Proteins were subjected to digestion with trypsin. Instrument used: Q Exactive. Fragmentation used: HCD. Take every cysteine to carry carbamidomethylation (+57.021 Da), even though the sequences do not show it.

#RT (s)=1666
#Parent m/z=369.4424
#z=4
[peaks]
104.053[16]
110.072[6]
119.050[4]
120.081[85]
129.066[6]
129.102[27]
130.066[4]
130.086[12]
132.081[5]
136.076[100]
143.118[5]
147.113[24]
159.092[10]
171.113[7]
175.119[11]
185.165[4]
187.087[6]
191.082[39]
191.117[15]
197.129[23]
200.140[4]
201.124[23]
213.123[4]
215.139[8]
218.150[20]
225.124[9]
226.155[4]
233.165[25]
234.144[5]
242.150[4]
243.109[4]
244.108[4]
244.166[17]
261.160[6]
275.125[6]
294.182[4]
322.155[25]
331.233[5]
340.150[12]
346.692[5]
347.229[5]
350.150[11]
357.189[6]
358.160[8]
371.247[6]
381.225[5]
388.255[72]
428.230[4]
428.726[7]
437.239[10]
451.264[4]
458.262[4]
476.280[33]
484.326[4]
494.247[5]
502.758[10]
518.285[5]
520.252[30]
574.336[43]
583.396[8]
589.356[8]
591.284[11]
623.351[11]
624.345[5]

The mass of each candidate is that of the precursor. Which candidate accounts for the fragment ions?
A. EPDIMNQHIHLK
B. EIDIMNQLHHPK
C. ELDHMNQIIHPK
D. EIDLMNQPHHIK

B, namely EIDIMNQLHHPK. Number of matched b and y ions: 1 for A, 8 for B, 5 for C and 4 for D.

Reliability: very high, 99%
Labelled peaks: 104.05 is Imm-M, 110.07 is Imm-H, 129.10 is y1-H2O, 130.09 is y1-NH3, 147.11 is y1, 191.12 is y3++, 215.14 is a2, 225.12 is b2-H2O, 226.16 is y2-H2O, 244.17 is y2, 340.15 is b3-H2O, 358.16 is b3, 381.23 is y3, 428.73 is y7-NH3++, 437.24 is y7++, 494.25 is y8-NH3++, 502.76 is y8++, 518.29 is y4